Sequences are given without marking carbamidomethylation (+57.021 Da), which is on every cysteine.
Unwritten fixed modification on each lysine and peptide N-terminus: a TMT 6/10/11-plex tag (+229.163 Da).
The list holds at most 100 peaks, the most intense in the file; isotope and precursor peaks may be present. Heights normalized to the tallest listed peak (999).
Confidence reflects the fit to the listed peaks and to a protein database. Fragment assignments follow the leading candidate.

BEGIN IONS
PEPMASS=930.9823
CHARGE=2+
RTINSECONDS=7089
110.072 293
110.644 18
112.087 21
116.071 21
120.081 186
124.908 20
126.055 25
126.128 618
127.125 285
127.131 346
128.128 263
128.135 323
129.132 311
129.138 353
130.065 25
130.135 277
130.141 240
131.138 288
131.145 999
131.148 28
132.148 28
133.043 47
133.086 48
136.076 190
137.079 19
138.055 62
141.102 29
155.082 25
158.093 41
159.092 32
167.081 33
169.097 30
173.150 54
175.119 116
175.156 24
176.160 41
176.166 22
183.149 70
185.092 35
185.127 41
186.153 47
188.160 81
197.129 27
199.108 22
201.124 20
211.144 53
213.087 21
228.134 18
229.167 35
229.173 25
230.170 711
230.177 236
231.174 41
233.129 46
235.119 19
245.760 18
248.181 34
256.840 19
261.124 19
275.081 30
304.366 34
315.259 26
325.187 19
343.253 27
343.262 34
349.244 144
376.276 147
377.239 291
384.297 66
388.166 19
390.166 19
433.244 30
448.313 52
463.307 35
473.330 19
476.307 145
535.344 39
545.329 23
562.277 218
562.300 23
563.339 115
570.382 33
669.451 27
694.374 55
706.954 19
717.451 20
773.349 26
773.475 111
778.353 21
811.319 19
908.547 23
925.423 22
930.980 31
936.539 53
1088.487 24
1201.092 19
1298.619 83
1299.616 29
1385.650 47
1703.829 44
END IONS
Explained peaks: 112.09 immonium R-NH3, 120.08 immonium F, 126.13 reporter ion, 127.13 reporter ion, 127.13 reporter ion, 128.13 reporter ion, 128.14 reporter ion, 129.13 reporter ion, 129.14 reporter ion, 130.14 reporter ion, 130.14 reporter ion, 131.14 reporter ion, 131.15 reporter ion, 131.15 reporter ion, 132.15 reporter ion M+1, 133.04 immonium C(cam), 136.08 immonium Y, 137.08 immonium Y M+1, 158.09 y1-NH3, 175.12 y1, 230.17 cleaved tag, 231.17 cleaved tag M+1, 349.24 a1, 377.24 b1, 388.17 int CNL, 448.31 a2, 476.31 b2, 535.34 a3, 545.33 b3-H2O, 562.28 y4, 563.34 b3, 773.48 b5, 778.35 y6, 908.55 a6, 925.42 y7, 930.98 parent^2+, 936.54 b6, 1088.49 y8, 1298.62 y10, 1299.62 y10 M+1, 1385.65 y11
Call: FVSPLYFTDCNLR - 99%
Elemental formula: C83[13C]4H130N19[15N]O23S | Share of listed intensity explained: 75% | Backbone bonds with an ion: 8 of 12 | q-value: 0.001 | Organism: Homo sapiens | Observed mass: 1859.950 Da | Stretches of unproven order: P4-L5, T8-D9, C10-L12

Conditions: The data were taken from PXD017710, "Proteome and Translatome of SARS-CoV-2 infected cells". The biological source of the sample is Homo sapiens. Conditions of this sample: run type: fraction series; material: cells; fraction: 7. The protein sample was treated with trypsin for digestion. Instrument: Q Exactive HF, HCD.